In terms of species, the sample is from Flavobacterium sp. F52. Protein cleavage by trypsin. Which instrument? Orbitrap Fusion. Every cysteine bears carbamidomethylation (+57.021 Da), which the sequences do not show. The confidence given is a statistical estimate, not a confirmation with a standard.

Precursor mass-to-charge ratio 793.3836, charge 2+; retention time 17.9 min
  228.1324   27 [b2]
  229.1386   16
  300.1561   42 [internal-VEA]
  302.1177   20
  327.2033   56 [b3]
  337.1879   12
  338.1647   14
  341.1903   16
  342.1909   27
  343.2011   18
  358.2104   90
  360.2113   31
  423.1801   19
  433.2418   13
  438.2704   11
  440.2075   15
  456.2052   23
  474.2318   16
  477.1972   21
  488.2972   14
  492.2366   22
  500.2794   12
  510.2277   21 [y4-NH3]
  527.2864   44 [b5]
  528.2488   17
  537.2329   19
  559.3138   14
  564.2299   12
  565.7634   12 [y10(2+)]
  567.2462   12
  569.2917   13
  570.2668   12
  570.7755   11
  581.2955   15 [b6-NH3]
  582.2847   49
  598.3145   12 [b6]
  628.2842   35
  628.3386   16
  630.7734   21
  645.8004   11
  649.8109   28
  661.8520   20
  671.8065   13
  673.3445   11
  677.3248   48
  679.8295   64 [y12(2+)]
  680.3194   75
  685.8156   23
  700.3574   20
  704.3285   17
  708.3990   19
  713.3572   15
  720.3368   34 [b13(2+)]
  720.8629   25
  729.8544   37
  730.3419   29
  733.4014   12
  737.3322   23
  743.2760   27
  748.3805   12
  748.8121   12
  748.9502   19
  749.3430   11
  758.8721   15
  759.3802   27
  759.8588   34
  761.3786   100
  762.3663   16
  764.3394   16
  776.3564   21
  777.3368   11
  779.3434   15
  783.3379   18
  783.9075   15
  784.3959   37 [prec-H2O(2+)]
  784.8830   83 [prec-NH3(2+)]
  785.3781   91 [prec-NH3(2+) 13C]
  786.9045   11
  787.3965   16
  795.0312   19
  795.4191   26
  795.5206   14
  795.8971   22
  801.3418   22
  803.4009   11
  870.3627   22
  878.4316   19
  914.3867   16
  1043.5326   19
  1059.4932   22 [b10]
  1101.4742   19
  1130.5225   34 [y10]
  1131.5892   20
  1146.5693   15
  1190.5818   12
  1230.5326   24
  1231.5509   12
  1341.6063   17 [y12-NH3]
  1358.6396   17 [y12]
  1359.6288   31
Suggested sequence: NIVEAANTVM[+15.9949]EHNK - near certain, 99%
Precursor error: -2.5 ppm
Bonds covered: 7 of 13
Observed mass: 1584.753 Da